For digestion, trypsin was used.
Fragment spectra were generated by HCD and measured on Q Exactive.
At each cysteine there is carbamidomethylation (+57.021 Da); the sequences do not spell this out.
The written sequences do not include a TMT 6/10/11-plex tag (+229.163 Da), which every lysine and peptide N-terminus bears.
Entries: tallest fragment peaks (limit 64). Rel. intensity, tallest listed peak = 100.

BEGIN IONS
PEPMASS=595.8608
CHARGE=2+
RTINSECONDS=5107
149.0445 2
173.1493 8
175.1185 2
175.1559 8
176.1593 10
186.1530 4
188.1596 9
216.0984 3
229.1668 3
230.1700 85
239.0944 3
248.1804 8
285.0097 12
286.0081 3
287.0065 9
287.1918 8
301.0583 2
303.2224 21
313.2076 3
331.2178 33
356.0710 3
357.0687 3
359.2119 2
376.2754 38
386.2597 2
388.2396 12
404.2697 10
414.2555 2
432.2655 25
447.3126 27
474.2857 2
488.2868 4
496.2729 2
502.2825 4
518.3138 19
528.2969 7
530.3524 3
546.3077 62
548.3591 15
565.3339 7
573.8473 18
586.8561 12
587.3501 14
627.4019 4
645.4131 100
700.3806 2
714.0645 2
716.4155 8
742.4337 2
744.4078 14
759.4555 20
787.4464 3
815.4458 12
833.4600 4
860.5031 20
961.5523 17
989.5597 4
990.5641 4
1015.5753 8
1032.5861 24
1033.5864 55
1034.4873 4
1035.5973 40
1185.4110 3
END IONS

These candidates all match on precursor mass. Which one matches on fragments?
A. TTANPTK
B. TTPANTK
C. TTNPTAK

Selected: C, TTNPTAK.

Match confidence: confident
Ions assigned:
- 216.10: TN internal
- 230.17: tag ion
- 303.22: a1+
- 331.22: b1+
- 376.28: y1+
- 404.27: a2+
- 414.26: b2-H2O+
- 432.27: b2+
- 447.31: y2+
- 518.31: a3+
- 528.30: b3-H2O+
- 530.35: y3-H2O+
- 546.31: b3+
- 548.36: y3+
- 586.86: p-H2O++
- 587.35: p-NH3++
- 627.40: y4-H2O+
- 645.41: y4+
- 716.42: a5+
- 742.43: y5-NH3+
- 744.41: b5+
- 759.46: y5+
- 787.45: a6+
- 815.45: b6+
- 860.50: y6+